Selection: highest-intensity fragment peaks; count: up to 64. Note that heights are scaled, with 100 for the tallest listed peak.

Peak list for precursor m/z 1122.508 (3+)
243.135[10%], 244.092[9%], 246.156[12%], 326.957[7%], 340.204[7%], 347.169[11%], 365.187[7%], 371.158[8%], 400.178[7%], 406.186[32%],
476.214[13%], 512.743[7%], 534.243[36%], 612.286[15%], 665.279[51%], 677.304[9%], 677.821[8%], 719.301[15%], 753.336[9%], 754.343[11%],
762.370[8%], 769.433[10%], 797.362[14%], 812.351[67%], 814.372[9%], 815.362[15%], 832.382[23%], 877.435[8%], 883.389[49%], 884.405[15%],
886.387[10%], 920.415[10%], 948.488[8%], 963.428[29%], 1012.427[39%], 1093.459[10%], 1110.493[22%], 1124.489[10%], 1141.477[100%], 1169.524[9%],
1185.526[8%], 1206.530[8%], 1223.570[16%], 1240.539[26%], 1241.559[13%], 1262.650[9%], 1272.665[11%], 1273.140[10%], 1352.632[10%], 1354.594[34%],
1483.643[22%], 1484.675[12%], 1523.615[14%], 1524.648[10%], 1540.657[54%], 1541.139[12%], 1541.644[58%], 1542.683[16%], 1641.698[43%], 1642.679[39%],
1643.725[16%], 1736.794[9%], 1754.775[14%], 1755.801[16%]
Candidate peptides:
- FAQENELMFLETSALTGENVEEAFMQC[Carbamidomethyl]AR | firm, 99%
Chemical formula: C144H221N37O50S3; Intensity explained: 65%; Bond coverage: 22 of 28; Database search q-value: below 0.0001; Protein: Ras-related protein Rab-4 (Rab4a, A0A9J7GY90); Taxon: Cricetulus griseus; Measured neutral mass: 3364.502 Da
Fragment annotation: y2 246.156 | y3 406.186 | y4 534.243 | y5 665.279 | y6 812.351 | y7 883.389 | y8 1012.427 | y9 1141.477 | y10 1240.539 | y11 1354.594 | y12 1483.643 | y13 1540.657 | y14 1641.698 | y15 1754.775 | b3 347.169 | b4 476.214 | b6 719.301 | b7 832.382 | b8 963.428 | b9 1110.493 | b10 1223.570 | b11 1352.632 | y13-NH3 1523.615 | y15-H2O 1736.794 | b7-H2O 814.372 | b7-NH3 815.362 | b9-NH3 1093.459 | b10-NH3 1206.530 | internal-EL 243.135 | internal-EN 244.092

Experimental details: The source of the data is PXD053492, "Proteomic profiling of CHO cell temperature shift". The sample comes from Cricetulus griseus. Digest: trypsin. These are HCD spectra acquired on Orbitrap Eclipse.